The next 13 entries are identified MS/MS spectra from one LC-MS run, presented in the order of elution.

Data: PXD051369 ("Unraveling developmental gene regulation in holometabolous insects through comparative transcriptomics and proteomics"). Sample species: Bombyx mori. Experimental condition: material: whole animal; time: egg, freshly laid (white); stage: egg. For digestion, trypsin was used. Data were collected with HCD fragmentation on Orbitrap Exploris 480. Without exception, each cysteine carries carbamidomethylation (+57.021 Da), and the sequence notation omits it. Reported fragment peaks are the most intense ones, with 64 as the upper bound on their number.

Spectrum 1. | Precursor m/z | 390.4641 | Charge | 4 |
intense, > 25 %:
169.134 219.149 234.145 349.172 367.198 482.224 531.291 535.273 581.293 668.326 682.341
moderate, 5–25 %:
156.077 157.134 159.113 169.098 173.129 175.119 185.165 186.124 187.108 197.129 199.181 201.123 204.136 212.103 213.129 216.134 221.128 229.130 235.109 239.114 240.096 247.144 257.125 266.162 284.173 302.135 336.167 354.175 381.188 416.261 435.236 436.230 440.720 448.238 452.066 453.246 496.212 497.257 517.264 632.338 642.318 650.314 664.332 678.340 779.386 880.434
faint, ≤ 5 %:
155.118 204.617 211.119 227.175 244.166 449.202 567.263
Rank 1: QQPVLLTHGDSVHK (0.90)
Calculated mass: 1557.8263 Da; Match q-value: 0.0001
Ions assigned: 229.130 -> a2, 239.114 -> b2-H2O, 240.096 -> b2-NH3, 257.125 -> b2, 266.162 -> y2-H2O, 284.173 -> y2, 336.167 -> b3-H2O, 354.175 -> b3, 381.188 -> y7-H2O(2+), 435.236 -> b4-H2O, 440.720 -> y8(2+), 453.246 -> b4, 497.257 -> y9(2+), 642.318 -> y6, 779.386 -> y7, 880.434 -> y8

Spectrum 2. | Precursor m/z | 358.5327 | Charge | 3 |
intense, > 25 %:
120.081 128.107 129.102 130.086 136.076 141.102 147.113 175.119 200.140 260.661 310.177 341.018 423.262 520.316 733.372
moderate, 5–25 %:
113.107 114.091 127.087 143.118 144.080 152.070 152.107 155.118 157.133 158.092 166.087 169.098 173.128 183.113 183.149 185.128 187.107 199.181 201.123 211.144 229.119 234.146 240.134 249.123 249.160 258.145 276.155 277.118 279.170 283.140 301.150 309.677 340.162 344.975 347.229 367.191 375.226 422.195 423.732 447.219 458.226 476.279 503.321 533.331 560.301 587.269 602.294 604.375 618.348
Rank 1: ILNDKDLDK (0.95)
Calculated mass: 1072.5764 Da; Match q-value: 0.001
Ions assigned: 129.102 -> y1-H2O, 130.086 -> y1-NH3, 147.113 -> y1, 199.181 -> a2, 309.677 -> y5(2+), 367.191 -> y6(2+), 375.226 -> y3, 618.348 -> y5, 733.372 -> y6

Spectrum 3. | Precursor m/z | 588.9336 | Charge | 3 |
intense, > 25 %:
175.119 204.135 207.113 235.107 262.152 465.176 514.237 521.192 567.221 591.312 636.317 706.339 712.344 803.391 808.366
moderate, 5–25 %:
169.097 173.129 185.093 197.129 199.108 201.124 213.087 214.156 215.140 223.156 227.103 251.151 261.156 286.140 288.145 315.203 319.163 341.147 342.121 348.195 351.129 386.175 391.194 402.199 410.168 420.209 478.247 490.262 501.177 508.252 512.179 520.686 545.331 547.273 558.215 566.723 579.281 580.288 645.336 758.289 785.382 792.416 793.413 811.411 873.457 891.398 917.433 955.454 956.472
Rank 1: YALPENCNPDTVESR (0.99)
Calculated mass: 1763.7785 Da; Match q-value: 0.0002
Ions assigned: 175.119 -> y1, 207.113 -> a2, 235.107 -> b2, 262.152 -> y2, 341.147 -> int(PEN), 348.195 -> b3, 391.194 -> y3, 402.199 -> y7(2+), 490.262 -> y4, 501.177 -> int(PENC), 591.312 -> y5, 706.339 -> y6, 785.382 -> y7-H2O, 803.391 -> y7, 917.433 -> y8
Another precursor seems to contribute: HLEQFGVM[+15.9949]GDSATAMR (3+, m/z 589.27): 251.151 -> b2, 478.247 -> y4, 508.252 -> b4, 636.317 -> y6, 712.344 -> b6, 808.366 -> y8, 811.411 -> b7

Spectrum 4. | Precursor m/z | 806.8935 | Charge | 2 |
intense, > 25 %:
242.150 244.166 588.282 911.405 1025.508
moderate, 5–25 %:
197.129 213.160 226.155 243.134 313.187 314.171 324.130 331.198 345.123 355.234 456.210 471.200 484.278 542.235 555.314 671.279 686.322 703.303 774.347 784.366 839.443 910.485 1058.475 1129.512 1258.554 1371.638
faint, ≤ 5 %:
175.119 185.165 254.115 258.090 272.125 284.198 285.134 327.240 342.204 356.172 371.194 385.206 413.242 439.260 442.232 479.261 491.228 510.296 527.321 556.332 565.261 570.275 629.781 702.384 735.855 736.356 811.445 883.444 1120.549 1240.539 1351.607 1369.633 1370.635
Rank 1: AAVLEAFHADPCSPK (0.99)
Calculated mass: 1611.7715 Da; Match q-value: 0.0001
Ions assigned: 185.165 -> int(VL-CO), 213.160 -> int(VL), 226.155 -> y2-H2O, 242.150 -> b3, 243.134 -> int(LE), 244.166 -> y2, 258.090 -> int(PC), 284.198 -> int(AVL), 285.134 -> int(FH), 313.187 -> y3-H2O, 314.171 -> y3-NH3, 324.130 -> int(HAD), 327.240 -> a4, 331.198 -> y3, 342.204 -> int(VLE), 345.123 -> int(PCS), 355.234 -> b4, 356.172 -> int(AFH), 413.242 -> int(AVLE), 456.210 -> y8(2+), 471.200 -> int(FHAD), 484.278 -> b5, 491.228 -> y4, 527.321 -> a6, 555.314 -> b6, 565.261 -> y10(2+), 570.275 -> y5-H2O, 588.282 -> y5, 629.781 -> y11(2+), 686.322 -> y12(2+), 702.384 -> b7, 703.303 -> y6, 735.855 -> y13(2+), 736.356 -> y13(2+) 13C, 774.347 -> y7, 811.445 -> a8, 839.443 -> b8, 910.485 -> b9, 911.405 -> y8, 1025.508 -> b10, 1058.475 -> y9, 1129.512 -> y10, 1240.539 -> y11-H2O, 1258.554 -> y11, 1351.607 -> b13-H2O, 1369.633 -> b13, 1370.635 -> b13 13C, 1371.638 -> y12

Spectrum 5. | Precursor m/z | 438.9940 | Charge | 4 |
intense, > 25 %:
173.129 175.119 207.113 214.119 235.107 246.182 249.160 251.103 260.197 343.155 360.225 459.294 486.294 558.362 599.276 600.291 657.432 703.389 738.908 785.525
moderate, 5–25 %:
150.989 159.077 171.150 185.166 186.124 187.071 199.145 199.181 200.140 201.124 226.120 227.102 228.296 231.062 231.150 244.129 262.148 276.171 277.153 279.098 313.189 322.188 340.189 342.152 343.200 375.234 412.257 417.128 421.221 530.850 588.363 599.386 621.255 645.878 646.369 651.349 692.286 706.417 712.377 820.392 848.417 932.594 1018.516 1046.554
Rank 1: IYADDDKFKVVVNVK (0.99)
Calculated mass: 1751.9458 Da; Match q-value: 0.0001
Ions assigned: 246.182 -> y2, 249.160 -> a2, 277.153 -> b2, 313.189 -> int(VVN), 343.200 -> y3-NH3, 360.225 -> y3, 412.257 -> int(VVVN), 417.128 -> int(ADDD), 459.294 -> y4, 530.850 -> y9(2+), 558.362 -> y5, 588.363 -> y10(2+), 645.878 -> y11(2+), 657.432 -> y6, 703.389 -> y12(2+), 738.908 -> y13(2+), 785.525 -> y7, 932.594 -> y8

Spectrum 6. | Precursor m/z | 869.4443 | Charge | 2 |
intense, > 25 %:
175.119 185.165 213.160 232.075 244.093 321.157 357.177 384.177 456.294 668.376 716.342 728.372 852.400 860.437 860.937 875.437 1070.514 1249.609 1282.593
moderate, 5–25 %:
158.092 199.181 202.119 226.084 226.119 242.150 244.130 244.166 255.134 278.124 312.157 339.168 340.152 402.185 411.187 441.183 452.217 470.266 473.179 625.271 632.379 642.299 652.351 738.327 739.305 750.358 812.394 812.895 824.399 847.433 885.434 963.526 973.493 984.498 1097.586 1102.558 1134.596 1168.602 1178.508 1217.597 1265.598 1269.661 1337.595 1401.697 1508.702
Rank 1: VLSRPDANMLATMYR (0.99)
Calculated mass: 1736.8702 Da; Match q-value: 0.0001
Ions assigned: 158.092 -> y1-NH3, 175.119 -> y1, 185.165 -> a2, 213.160 -> b2, 321.157 -> y2-NH3, 456.294 -> b4, 668.376 -> b6, 860.437 -> precursor-H2O(2+), 860.937 -> precursor-NH3(2+), 885.434 -> y7, 984.498 -> b9, 1070.514 -> y9, 1097.586 -> b10, 1269.661 -> b12, 1282.593 -> y11, 1508.702 -> y13-NH3

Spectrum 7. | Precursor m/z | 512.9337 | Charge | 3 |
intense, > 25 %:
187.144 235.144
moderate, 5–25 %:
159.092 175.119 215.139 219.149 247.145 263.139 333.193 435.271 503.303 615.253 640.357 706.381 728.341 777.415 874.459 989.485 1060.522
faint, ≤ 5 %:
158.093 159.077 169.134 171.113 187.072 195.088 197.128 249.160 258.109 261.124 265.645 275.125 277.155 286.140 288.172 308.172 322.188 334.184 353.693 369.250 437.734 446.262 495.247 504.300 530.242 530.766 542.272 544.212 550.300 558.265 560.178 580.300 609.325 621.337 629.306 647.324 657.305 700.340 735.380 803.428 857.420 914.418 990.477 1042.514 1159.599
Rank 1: TLYVADAYHGIWK (0.99)
Calculated mass: 1535.7773 Da; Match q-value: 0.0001
Ions assigned: 159.077 -> int(AD-CO), 159.092 -> W immonium, 171.113 -> int(VA), 187.072 -> int(AD), 187.144 -> a2, 195.088 -> int(HG), 197.128 -> b2-H2O, 215.139 -> b2, 235.144 -> int(YV-CO), 249.160 -> int(LY-CO), 258.109 -> int(ADA), 263.139 -> int(YV), 277.155 -> int(LY), 286.140 -> int(VAD), 308.172 -> int(HGI), 333.193 -> y2, 437.734 -> y7(2+), 495.247 -> y8(2+), 503.303 -> y4, 530.766 -> y9(2+), 580.300 -> y10(2+), 640.357 -> y5, 803.428 -> y6, 874.459 -> y7, 989.485 -> y8, 1042.514 -> y9-H2O, 1060.522 -> y9, 1159.599 -> y10
Another precursor seems to contribute: VFAPYLEGK (2+, m/z 512.28): 247.145 -> b2, 446.262 -> y4, 609.325 -> y5, 706.381 -> y6, 777.415 -> y7

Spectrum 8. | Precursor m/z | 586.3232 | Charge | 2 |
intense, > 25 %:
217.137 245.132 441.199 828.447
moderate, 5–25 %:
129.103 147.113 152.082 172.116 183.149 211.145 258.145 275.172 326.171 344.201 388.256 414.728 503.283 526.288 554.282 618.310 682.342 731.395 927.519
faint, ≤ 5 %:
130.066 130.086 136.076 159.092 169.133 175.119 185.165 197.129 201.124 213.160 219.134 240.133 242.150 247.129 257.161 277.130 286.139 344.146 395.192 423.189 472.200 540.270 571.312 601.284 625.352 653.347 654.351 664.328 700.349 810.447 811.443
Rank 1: MLVPIDDIQK (0.99)
Calculated mass: 1170.6318 Da; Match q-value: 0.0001
Ions assigned: 129.103 -> y1-H2O, 130.086 -> y1-NH3, 147.113 -> y1, 169.133 -> int(VP-CO), 183.149 -> int(PI-CO), 185.165 -> int(LV-CO), 197.129 -> int(VP), 211.145 -> int(PI), 213.160 -> int(LV), 217.137 -> a2, 242.150 -> int(IQ), 245.132 -> b2, 257.161 -> y2-H2O, 258.145 -> y2-NH3, 275.172 -> y2, 326.171 -> int(PID), 344.146 -> int(IDD), 344.201 -> b3, 388.256 -> y3, 414.728 -> y7(2+), 441.199 -> int(PIDD), 503.283 -> y4, 554.282 -> int(PIDDI), 601.284 -> y5-NH3, 618.310 -> y5, 682.342 -> int(PIDDIQ), 731.395 -> y6, 828.447 -> y7, 927.519 -> y8

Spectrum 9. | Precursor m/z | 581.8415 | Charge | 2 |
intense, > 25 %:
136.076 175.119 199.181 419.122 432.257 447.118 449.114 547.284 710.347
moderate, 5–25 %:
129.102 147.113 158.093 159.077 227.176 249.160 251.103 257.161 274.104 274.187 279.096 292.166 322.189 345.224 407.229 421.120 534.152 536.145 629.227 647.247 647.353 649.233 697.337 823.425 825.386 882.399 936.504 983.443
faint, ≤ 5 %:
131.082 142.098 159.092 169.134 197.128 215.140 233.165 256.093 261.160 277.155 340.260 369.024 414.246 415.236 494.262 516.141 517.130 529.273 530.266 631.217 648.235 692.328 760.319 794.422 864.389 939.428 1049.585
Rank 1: ILLLESSPYK (0.99)
Calculated mass: 1161.6645 Da; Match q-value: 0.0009
Ions assigned: 129.102 -> y1-H2O, 136.076 -> Y immonium, 147.113 -> y1, 199.181 -> a2, 227.176 -> b2, 292.166 -> y2-H2O, 340.260 -> b3, 407.229 -> y3, 494.262 -> y4, 692.328 -> y6-H2O, 823.425 -> y7, 936.504 -> y8, 1049.585 -> y9

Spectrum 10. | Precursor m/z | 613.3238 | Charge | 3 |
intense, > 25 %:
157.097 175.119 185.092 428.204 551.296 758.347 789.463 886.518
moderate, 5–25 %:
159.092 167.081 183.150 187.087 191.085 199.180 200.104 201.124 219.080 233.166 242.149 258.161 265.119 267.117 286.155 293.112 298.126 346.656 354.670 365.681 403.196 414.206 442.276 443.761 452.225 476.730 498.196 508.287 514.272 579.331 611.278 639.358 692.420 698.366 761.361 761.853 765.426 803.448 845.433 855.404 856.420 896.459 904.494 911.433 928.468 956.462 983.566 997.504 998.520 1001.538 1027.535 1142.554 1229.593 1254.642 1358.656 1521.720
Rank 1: VWAGAVGSLTDAAHDVLR (0.90)
Calculated mass: 1836.9482 Da; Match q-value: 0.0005
Ions assigned: 159.092 -> W immonium, 175.119 -> y1, 258.161 -> a2, 286.155 -> b2, 639.358 -> y5, 896.459 -> y8, 997.504 -> y9, 1254.642 -> y12

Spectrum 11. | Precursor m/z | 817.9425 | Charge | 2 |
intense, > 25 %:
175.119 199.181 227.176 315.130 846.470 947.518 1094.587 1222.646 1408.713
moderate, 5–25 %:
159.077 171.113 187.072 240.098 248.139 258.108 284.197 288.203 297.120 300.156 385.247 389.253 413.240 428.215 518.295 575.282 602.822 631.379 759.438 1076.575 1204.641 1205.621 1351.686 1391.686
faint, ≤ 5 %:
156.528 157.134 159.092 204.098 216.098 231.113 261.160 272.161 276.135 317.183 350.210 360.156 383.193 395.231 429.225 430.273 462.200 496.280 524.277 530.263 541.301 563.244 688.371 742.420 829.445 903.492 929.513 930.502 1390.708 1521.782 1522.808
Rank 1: LLGEQFTSQLETLR (0.99)
Calculated mass: 1633.8675 Da; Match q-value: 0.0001
Ions assigned: 159.077 -> int(GE-CO), 171.113 -> int(LG), 175.119 -> y1, 187.072 -> int(GE), 199.181 -> a2, 216.098 -> int(SQ), 227.176 -> b2, 240.098 -> int(EQ-H2O), 248.139 -> int(QF-CO), 258.108 -> int(EQ), 276.135 -> int(QF), 284.197 -> b3, 288.203 -> y2, 297.120 -> int(GEQ-H2O), 300.156 -> int(LGE), 315.130 -> int(GEQ), 385.247 -> a4, 389.253 -> y3, 395.231 -> b4-H2O, 413.240 -> b4, 428.215 -> int(LGEQ), 462.200 -> int(GEQF), 518.295 -> y4, 524.277 -> b5-NH3, 541.301 -> b5, 602.822 -> y10-H2O(2+), 631.379 -> y5, 688.371 -> b6, 759.438 -> y6, 829.445 -> y7-NH3, 846.470 -> y7, 929.513 -> y8-H2O, 947.518 -> y8, 1076.575 -> y9-H2O, 1094.587 -> y9, 1204.641 -> y10-H2O, 1205.621 -> y10-NH3, 1222.646 -> y10, 1351.686 -> y11, 1390.708 -> y12-H2O, 1391.686 -> y12-NH3, 1408.713 -> y12, 1521.782 -> y13

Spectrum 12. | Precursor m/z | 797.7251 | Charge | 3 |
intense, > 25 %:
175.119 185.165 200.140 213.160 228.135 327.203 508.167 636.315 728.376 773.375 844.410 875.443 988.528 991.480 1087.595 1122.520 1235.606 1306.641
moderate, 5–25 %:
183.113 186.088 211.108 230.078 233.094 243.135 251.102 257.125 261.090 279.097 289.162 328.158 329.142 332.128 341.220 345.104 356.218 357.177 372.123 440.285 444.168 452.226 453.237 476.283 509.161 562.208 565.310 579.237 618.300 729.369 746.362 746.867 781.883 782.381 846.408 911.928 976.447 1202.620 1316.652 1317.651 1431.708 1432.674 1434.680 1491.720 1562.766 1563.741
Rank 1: VLNLEMEAGQAIMFAHCTSLR (0.99)
Calculated mass: 2390.1545 Da; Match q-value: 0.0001
Ions assigned: 175.119 -> y1, 185.165 -> a2, 186.088 -> int(GQ), 200.140 -> int(LN-CO), 213.160 -> b2, 228.135 -> int(LN), 233.094 -> int(EM-CO), 243.135 -> int(LE), 257.125 -> int(AGQ), 261.090 -> int(EM), 327.203 -> b3, 332.128 -> int(MEA), 341.220 -> int(LNL), 357.177 -> int(NLE), 440.285 -> b4, 476.283 -> y4, 618.300 -> y10(2+), 636.315 -> y5, 746.362 -> y13(2+), 746.867 -> y13(2+) 13C, 773.375 -> y6, 781.883 -> y14(2+), 782.381 -> y14(2+) 13C, 844.410 -> y7, 846.408 -> y15(2+), 911.928 -> y16(2+), 976.447 -> y17(2+), 991.480 -> y8, 1122.520 -> y9, 1235.606 -> y10, 1306.641 -> y11, 1491.720 -> y13, 1562.766 -> y14
Another precursor seems to contribute: YDNDVLFYIYNR (2+, m/z 797.88): 279.097 -> b2, 289.162 -> y2, 452.226 -> y3, 508.167 -> b4, 565.310 -> y4, 728.376 -> y5, 875.443 -> y6, 988.528 -> y7, 1087.595 -> y8, 1202.620 -> y9

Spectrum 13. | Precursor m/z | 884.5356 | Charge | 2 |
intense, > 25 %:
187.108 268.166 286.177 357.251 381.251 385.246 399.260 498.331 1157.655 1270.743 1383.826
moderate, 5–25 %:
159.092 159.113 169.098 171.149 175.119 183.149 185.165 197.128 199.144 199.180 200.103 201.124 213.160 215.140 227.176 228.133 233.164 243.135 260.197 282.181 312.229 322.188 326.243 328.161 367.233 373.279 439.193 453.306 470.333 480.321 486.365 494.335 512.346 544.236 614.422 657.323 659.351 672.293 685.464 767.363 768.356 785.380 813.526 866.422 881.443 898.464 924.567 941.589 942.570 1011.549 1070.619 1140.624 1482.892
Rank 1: VSVVIISEQQAQLLLK (0.99)
Calculated mass: 1767.0506 Da; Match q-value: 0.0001
Ions assigned: 159.113 -> a2, 169.098 -> b2-H2O, 171.149 -> int(VV-CO), 185.165 -> int(VI-CO), 187.108 -> b2, 199.144 -> int(VV), 199.180 -> int(II-CO), 200.103 -> int(QA), 201.124 -> int(IS), 213.160 -> int(VI), 227.176 -> int(II), 260.197 -> y2, 268.166 -> b3-H2O, 286.177 -> b3, 312.229 -> int(VVI), 326.243 -> int(VII), 328.161 -> int(QQA), 357.251 -> a4, 367.233 -> b4-H2O, 373.279 -> y3, 385.246 -> b4, 399.260 -> int(SVVI), 470.333 -> a5, 480.321 -> b5-H2O, 486.365 -> y4, 498.331 -> b5, 614.422 -> y5, 685.464 -> y6, 813.526 -> y7, 941.589 -> y8, 1070.619 -> y9, 1140.624 -> y10-NH3, 1157.655 -> y10, 1270.743 -> y11, 1383.826 -> y12, 1482.892 -> y13